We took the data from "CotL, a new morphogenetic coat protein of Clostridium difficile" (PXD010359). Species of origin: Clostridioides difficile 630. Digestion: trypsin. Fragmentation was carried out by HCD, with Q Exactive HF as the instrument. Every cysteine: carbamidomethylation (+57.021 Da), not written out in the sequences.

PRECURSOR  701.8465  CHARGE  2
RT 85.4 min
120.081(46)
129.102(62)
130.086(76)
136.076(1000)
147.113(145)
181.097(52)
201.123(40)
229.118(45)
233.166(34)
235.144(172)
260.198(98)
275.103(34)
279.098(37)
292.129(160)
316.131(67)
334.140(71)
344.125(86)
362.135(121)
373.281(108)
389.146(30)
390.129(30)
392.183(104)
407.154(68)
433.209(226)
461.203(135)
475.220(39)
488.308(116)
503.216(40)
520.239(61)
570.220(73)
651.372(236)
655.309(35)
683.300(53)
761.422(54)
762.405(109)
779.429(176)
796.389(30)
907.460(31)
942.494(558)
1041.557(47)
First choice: [-17.0265]-QSYVYQYDLLK, 99%
Mods: cyclisation to pyroglutamate on the N-terminus; Monoisotopic mass: 1401.6816 Da; Error: -2.3 ppm; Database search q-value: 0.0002; Species: Clostridioides difficile; Order taken from the database: Q1-Y3
Assigned peaks: 147.11 is y1; 260.20 is y2; 373.28 is y3; 488.31 is y4; 651.37 is y5; 779.43 is y6; 942.49 is y7; 1041.56 is y8; 362.14 is b3; 461.20 is b4; 129.10 is y1-H2O; 130.09 is y1-NH3; 761.42 is y6-H2O; 762.41 is y6-NH3; 344.13 is b3-H2O; 334.14 is a3; 433.21 is a4; 201.12 is internal-DL-CO; 229.12 is internal-DL; 279.10 is internal-YD; 292.13 is internal-YQ; 392.18 is internal-YDL; 407.15 is internal-QYD; 520.24 is internal-QYDL; 570.22 is internal-YQYD; 136.08 is imm(Y)